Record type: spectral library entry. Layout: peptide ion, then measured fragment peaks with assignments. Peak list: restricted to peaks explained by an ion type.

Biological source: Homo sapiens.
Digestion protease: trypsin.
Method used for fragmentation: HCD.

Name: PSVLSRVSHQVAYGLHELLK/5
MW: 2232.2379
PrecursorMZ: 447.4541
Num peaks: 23
101.071 30 immonium Q
110.071 100 immonium H
129.102 42 y1-18
130.086 39 y1-17
136.076 27 immonium Y
147.112 37 y1
157.098 18 a2
159.112 49 internal SV-28
185.092 20 b2
187.108 18 internal SV
260.197 16 y2
320.196 27 y5^2
364.537 40 b10^3
397.564 17 b11^3
405.252 17 y7^2
482.274 40 b9^2
486.779 28 y8^2
502.326 25 y4
522.300 44 y9^2
546.299 27 b10^2
571.842 16 y10^2
650.698 37 y17^3
809.490 31 y7
Probability correct: 0.99

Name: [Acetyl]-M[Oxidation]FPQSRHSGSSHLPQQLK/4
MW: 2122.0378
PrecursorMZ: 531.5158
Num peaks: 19
110.071 22 immonium H
120.080 20 immonium F
129.102 15 y1-18
130.086 9 y1-17
147.113 18 y1
162.057 6 a1
190.053 100 b1
226.117 9 internal PQ
245.128 5 internal FP
260.196 7 y2
307.186 17 y5^2
354.174 8 internal PQQ
515.516 16 precursor-64^4
515.766 18 precursor-64^4 isotope
596.313 55 y16^3
613.365 55 y5
645.336 46 y17^3
699.305 13 b12^2
726.448 9 y6
Probability correct: 0.99

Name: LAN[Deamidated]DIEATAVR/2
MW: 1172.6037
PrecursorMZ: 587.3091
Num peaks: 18
157.134 100 a2
175.119 34 y1
185.129 42 b2
187.072 8 internal AN[Deamidated]
203.067 7 internal N[Deamidated]D-28
231.062 11 internal N[Deamidated]D
302.098 23 internal AN[Deamidated]D
344.147 10 internal N[Deamidated]DI
345.226 10 y3
446.273 15 y4
517.310 59 y5
628.344 16 y6-18
646.352 87 y6
759.436 58 y7
874.465 30 y8
972.464 12 y9-17
989.490 90 y9
1060.528 46 y10
Probability correct: 0.99